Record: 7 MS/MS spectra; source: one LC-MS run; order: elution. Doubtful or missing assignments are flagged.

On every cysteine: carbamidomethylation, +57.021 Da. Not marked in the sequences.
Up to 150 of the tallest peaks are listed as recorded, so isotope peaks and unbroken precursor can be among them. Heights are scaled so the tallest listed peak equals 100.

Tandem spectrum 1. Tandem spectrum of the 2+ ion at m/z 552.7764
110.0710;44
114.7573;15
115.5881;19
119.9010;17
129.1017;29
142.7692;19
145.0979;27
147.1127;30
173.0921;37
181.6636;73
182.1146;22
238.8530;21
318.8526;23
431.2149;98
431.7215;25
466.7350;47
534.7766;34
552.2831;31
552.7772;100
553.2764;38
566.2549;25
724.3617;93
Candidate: TAAHGYTQQK
Reliability: fairly confident, 90%
Chemical formula: C47H73N15O16 | Monoisotopic mass: 1103.5360 Da | Matched intensity: 63% | Bonds covered: 4 of 9 | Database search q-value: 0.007 | Precursor neutral mass: 1103.538 Da
Peak assignments:
immonium H	110.0710
y1-H2O	129.1017
a2	145.0979
y1	147.1127
b2	173.0921
y7^2	431.2149
y8^2	466.7350
prec^2	552.7772
prec^2 isotope	553.2764
y6	724.3617

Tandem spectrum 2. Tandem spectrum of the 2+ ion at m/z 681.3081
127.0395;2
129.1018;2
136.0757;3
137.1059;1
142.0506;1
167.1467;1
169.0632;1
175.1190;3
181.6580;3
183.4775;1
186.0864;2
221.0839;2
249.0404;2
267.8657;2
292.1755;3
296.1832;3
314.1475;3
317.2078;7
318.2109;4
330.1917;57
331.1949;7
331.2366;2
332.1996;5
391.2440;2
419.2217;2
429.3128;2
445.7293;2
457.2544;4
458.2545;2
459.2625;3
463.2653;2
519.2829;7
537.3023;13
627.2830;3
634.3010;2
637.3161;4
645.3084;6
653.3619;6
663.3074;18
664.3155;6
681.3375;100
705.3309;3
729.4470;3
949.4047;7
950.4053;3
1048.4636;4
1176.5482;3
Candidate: GQQVDEAADAAMR
Reliability: fairly confident, 90%
Chemical formula: C53H88N18O22S | Monoisotopic mass: 1360.6041 Da | Matched intensity: 9% | Bonds covered: 6 of 12 | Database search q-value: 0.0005 | Precursor neutral mass: 1360.602 Da
Peak assignments:
b2-NH3	169.0632
y1	175.1190
b2	186.0864
b3	314.1475
y6	634.3010
y7	705.3309
y9	949.4047
y9 isotope	950.4053
y10	1048.4636
y11	1176.5482

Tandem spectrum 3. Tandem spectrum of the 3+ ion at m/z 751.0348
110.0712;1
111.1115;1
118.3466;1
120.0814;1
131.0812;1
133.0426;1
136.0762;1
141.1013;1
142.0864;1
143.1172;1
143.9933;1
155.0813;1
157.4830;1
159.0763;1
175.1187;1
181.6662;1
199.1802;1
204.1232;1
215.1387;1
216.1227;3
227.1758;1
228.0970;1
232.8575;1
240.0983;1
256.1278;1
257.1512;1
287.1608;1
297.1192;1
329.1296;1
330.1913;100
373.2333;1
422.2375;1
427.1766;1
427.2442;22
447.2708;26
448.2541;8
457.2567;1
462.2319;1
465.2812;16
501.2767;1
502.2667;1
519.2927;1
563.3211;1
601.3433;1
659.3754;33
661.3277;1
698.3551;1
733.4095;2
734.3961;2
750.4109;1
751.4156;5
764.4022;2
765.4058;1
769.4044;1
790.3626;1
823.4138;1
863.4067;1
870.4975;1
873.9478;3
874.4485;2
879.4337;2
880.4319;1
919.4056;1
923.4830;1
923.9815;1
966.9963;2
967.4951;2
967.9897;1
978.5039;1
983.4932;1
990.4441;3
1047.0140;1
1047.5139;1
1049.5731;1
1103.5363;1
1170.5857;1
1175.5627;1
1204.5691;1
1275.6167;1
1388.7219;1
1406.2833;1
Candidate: SACSVTTRPGNAAVDYGGAQIR
Reliability: fairly confident, 90%
Chemical formula: C92H151N31O33S | Monoisotopic mass: 2250.0811 Da | Matched intensity: 10% | Bonds covered: 11 of 21 | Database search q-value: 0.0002 | Precursor neutral mass: 2250.083 Da
Peak assignments:
a2	131.0812
immonium C(cam)	133.0426
immonium Y	136.0762
b2	159.0763
y1	175.1187
y6	601.3433
y7	764.4022
y7 isotope	765.4058
y16^2	823.4138
b8	863.4067
y17^2	873.9478
y17^2 isotope	874.4485
y8	879.4337
y8 isotope	880.4319
y18^2	923.4830
y18^2 isotope	923.9815
y19^2	966.9963
y19^2 isotope	967.4951
y19^2 2nd isotope	967.9897
y9	978.5039
y20^2	1047.0140
y20^2 isotope	1047.5139
y11-NH3	1103.5363
Looks chimeric with: LLATLAEEQATADR (2+), giving b2 227.1758, y4 462.2319, y6 661.3277, y8 919.4056, y9 990.4441, y12 1275.6167

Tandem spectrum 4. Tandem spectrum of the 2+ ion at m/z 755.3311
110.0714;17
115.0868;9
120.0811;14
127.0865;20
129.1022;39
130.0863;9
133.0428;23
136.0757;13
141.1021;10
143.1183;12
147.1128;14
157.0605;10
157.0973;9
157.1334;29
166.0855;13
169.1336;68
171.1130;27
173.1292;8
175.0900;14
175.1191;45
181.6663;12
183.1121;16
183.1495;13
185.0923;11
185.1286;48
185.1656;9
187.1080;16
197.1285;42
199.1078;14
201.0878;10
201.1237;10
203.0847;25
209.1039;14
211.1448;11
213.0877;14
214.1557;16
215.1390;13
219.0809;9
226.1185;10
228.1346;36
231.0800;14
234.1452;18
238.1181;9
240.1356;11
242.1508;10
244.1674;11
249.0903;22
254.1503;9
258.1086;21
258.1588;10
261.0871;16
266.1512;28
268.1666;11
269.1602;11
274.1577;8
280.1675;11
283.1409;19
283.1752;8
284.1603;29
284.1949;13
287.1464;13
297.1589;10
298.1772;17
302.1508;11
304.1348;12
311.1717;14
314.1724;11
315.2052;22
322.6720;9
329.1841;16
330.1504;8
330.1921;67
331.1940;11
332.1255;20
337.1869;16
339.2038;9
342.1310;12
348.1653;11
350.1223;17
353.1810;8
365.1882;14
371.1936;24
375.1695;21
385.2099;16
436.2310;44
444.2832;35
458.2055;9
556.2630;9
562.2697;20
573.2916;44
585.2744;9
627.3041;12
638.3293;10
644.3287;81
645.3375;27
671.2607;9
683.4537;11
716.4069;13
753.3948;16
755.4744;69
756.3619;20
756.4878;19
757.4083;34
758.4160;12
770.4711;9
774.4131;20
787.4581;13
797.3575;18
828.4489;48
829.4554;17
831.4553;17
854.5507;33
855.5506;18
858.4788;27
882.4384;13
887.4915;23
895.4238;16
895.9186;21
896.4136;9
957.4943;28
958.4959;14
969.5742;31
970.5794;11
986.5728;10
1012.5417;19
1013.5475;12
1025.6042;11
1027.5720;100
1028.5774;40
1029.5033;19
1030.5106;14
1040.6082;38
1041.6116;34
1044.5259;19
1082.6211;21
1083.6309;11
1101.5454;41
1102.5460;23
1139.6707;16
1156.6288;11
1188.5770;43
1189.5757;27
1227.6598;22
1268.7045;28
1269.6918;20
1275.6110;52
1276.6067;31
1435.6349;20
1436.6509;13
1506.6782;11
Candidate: MAM[Oxidation]MFEDGHPLSK
Reliability: leaning, 75%
Lower-ranked matches: MAMM[Oxidation]FEDGHPLSK [doubtful, 10%]; something unlisted [doubtful, 15%]
Same sequence; the site is what is uncertain.
Precursor neutral mass: 1508.648 Da
Peak assignments under the best match:
immonium H	110.0714
immonium F	120.0811
y1-H2O	129.1022
y1-NH3	130.0863
y1	147.1128
a2	175.0900
b2	203.0847
y2	234.1452
y6-NH3^2	311.1717
b3	350.1223
y4	444.2832
y7	753.3948
y8	882.4384
y9	1029.5033
y9 isotope	1030.5106
Looks chimeric with: LAADVADVPTVVIAR (2+), giving y1 175.1191, b2 185.1286, b4 371.1936, y7 755.4744, y8 854.5507, y9 969.5742, y10 1040.6082

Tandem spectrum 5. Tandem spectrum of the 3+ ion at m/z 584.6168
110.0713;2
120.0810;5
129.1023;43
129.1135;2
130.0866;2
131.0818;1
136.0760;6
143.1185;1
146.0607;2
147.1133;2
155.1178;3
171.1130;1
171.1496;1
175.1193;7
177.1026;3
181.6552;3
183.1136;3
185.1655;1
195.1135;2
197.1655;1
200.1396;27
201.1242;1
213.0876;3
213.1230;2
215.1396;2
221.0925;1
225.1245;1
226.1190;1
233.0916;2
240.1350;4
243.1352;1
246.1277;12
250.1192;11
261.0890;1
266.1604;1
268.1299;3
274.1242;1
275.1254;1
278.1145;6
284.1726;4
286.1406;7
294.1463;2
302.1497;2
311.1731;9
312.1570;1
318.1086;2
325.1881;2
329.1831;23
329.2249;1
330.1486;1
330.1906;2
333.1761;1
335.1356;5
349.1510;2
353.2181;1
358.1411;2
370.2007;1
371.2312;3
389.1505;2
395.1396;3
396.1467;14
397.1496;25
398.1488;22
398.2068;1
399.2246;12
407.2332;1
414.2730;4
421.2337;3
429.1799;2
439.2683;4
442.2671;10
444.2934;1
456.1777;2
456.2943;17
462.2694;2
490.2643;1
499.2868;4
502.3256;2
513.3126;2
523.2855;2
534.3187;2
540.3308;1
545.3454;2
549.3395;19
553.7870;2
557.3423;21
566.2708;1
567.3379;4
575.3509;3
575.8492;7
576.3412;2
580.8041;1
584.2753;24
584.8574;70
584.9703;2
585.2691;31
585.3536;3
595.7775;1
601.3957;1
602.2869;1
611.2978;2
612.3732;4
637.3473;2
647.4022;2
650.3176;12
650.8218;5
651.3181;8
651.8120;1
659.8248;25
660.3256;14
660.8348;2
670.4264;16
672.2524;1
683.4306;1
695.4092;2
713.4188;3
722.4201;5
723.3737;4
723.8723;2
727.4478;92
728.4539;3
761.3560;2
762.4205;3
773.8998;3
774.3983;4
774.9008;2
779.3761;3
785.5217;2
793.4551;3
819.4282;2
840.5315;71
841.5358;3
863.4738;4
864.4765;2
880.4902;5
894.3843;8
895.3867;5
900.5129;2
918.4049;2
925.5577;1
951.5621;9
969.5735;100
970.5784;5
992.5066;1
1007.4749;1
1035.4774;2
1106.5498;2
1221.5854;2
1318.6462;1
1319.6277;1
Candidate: NYGVPDNETDLLHHK
Reliability: fairly confident, 90%
Chemical formula: C76H114N22O26 | Monoisotopic mass: 1750.8275 Da | Matched intensity: 15% | Bonds covered: 13 of 14 | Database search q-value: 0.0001 | Precursor neutral mass: 1750.829 Da
Peak assignments:
immonium H	110.0713
y1-H2O	129.1023
y1-NH3	130.0866
immonium Y	136.0760
y1	147.1133
a2	250.1192
b2-NH3	261.0890
y2-H2O	266.1604
b2	278.1145
y2	284.1726
b3-NH3	318.1086
b3	335.1356
y3	421.2337
y4	534.3187
y9^2	553.7870
y10-H2O^2	602.2869
y10^2	611.2978
y5	647.4022
y11^2	659.8248
y11^2 isotope	660.3256
y6	762.4205
y7	863.4738
y7 isotope	864.4765
y8	992.5066
y9	1106.5498
y10	1221.5854
y11	1318.6462
Looks chimeric with: AKELGLTPLAR (2+), giving y1 175.1193, b2 200.1396, b3 329.1831, b4 442.2671, y4 456.2943, b5 499.2868, y5 557.3423, b6 612.3732, y6 670.4264, b7 713.4188, y7 727.4478, y8 840.5315, y9 969.5735

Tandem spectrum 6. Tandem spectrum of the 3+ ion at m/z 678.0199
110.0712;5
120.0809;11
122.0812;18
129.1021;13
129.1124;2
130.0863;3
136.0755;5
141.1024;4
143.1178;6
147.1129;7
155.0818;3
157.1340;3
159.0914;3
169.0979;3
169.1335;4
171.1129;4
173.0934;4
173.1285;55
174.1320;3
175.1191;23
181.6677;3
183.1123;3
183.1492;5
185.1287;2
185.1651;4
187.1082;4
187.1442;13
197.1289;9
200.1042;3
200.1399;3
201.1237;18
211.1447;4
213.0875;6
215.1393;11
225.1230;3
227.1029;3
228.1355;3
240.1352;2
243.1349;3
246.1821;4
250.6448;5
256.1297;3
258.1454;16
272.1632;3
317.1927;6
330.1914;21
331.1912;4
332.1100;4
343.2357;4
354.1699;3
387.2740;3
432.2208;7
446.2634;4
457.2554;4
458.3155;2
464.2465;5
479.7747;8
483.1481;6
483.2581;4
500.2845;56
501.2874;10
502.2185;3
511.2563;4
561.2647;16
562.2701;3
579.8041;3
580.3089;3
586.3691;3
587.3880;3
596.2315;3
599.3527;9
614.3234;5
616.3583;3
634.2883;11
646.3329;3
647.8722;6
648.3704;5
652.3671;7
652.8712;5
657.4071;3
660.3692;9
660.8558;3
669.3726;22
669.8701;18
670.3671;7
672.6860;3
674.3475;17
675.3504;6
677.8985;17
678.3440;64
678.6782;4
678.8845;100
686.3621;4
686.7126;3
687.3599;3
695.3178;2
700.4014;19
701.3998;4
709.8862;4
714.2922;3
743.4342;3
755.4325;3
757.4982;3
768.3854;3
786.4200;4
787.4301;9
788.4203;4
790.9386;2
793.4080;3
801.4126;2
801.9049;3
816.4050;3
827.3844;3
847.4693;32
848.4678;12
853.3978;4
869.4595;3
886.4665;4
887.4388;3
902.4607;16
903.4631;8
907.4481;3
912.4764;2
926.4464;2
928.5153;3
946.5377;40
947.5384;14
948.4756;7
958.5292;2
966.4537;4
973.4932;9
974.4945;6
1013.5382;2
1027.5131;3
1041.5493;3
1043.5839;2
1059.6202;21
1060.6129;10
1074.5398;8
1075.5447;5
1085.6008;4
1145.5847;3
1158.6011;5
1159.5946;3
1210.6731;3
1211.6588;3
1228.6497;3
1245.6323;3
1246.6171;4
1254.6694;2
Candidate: MTKPAASVTATADLLEDAAR
Reliability: confident, 99%
Chemical formula: C85H146N24O31S | Monoisotopic mass: 2031.0307 Da | Matched intensity: 14% | Bonds covered: 11 of 19 | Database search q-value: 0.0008 | Precursor neutral mass: 2031.038 Da
Peak assignments:
immonium R	129.1124
y1	175.1191
y3	317.1927
y4	432.2208
y5	561.2647
y5 isotope	562.2701
y6	674.3475
y6 isotope	675.3504
b8	786.4200
y7	787.4301
b9-H2O	869.4595
y8	902.4607
y8 isotope	903.4631
y9	973.4932
y9 isotope	974.4945
b11-H2O	1041.5493
y10	1074.5398
y10 isotope	1075.5447
y11	1145.5847
b13	1245.6323
y12	1246.6171

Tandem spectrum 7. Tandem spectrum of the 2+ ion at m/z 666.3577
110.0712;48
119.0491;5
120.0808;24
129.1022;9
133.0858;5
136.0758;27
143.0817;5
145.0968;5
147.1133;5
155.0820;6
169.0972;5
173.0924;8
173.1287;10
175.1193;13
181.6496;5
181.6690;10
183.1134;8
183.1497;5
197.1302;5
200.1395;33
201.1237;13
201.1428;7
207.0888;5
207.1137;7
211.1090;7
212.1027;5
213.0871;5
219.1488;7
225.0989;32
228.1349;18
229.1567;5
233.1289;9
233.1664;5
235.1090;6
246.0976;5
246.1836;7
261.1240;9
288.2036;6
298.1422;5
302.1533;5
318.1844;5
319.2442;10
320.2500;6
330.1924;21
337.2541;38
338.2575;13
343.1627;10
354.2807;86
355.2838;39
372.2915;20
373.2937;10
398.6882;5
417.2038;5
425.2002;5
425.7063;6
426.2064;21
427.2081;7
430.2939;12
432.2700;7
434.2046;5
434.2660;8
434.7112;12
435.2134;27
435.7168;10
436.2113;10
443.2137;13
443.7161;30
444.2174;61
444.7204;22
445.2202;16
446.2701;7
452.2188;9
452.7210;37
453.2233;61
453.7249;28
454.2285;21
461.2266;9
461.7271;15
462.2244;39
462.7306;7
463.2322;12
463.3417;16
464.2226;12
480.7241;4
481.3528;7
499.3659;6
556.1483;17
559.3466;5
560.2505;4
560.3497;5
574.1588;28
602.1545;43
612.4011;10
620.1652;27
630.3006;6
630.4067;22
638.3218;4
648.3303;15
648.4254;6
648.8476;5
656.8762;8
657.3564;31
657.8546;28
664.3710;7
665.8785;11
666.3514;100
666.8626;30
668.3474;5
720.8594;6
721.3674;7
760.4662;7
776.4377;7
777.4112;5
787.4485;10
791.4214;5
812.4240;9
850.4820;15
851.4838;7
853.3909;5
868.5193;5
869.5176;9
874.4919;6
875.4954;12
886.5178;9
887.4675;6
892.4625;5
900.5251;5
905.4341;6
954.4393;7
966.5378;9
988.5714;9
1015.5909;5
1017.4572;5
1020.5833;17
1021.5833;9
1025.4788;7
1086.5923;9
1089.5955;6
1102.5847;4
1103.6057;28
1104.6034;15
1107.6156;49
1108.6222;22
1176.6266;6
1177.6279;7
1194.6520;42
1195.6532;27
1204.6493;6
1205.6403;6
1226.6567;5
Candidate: HSSGLSVQTFLR
Reliability: confident, 99%
Chemical formula: C58H94N18O18 | Monoisotopic mass: 1330.6993 Da | Matched intensity: 20% | Bonds covered: 7 of 11 | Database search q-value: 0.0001 | Precursor neutral mass: 1330.701 Da
Peak assignments:
immonium H	110.0712
immonium F	120.0808
y1	175.1193
b2-H2O	207.0888
b2	225.0989
y2	288.2036
b5-H2O	464.2226
prec-H2O^2	657.3564
prec-H2O^2 isotope	657.8546
y5	664.3710
b7	668.3474
y7	850.4820
y7 isotope	851.4838
y9	1020.5833
y9 isotope	1021.5833
y10-H2O	1089.5955
y10	1107.6156
y10 isotope	1108.6222
y11-H2O	1176.6266
y11-NH3	1177.6279
y11	1194.6520
y11 isotope	1195.6532

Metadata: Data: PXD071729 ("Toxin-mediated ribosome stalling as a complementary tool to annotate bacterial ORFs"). Organism of origin: Mycobacterium tuberculosis H37Rv. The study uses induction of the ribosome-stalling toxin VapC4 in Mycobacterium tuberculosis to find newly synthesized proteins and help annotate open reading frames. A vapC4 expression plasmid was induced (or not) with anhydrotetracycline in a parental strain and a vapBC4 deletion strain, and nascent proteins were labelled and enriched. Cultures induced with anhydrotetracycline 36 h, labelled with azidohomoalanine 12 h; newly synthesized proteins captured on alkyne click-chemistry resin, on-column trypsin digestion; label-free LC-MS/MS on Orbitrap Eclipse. Digestion: trypsin. MS used: Orbitrap Eclipse.